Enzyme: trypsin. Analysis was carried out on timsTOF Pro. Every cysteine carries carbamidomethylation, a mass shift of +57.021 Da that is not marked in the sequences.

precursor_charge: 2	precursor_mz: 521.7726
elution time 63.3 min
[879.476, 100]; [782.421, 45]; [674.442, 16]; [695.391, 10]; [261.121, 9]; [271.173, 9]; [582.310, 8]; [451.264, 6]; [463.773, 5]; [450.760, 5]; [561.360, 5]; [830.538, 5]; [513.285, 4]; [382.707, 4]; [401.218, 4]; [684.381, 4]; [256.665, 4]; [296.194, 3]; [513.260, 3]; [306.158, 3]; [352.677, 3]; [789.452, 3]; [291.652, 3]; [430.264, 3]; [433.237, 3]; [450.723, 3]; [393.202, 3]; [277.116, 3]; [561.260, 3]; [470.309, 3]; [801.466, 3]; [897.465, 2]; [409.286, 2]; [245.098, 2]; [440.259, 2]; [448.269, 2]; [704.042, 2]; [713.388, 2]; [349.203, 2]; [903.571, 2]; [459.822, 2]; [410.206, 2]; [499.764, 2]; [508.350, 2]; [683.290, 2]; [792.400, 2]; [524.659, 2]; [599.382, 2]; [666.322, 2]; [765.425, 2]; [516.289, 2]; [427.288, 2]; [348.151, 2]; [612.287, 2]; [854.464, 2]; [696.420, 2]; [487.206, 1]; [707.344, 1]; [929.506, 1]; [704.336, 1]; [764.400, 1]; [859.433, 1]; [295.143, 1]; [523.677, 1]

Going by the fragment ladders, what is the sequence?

With a charge of 2+, the precursor at m/z 521.7726 amounts to 1041.531 Da as a neutral molecule.

The y series is read from the C-terminus and starts from water plus a proton (19.018):
y(n) 451.264: +432.246 = a gap that this step does not resolve
y(n) 582.310: +131.046 = M
y(n) 695.391: +113.081 = L/I
y(n) 782.421: +87.030 = S
y(n) 879.476: +97.055 = P
Delta mass, final y ion to intact peptide (MH+): 163.06 = Y

The b ladder begins at 1.007 (a proton) and is read from the N-terminus:
b2 261.121: +260.114 = possibly L/I + M(+15.99), or P + Y
b3 348.151: +87.030 = S

From these steps alone: YPSLM{432.246}. Any L could be I.

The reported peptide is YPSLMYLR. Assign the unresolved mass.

Gap 432.246 -> YLR (432.249)
The whole peptide comes to 1041.532 Da, against 1041.531 measured.

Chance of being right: 98%
Peaks accounted for:
* 261.121 = b2
* 271.173 = y2-NH3
* 291.652 = y4++
* 348.151 = b3
* 382.707 = y6-H2O++
* 451.264 = y3
* 513.260 = parent-NH3++
* 582.310 = y4
* 695.391 = y5
* 764.400 = y6-H2O
* 782.421 = y6
* 879.476 = y7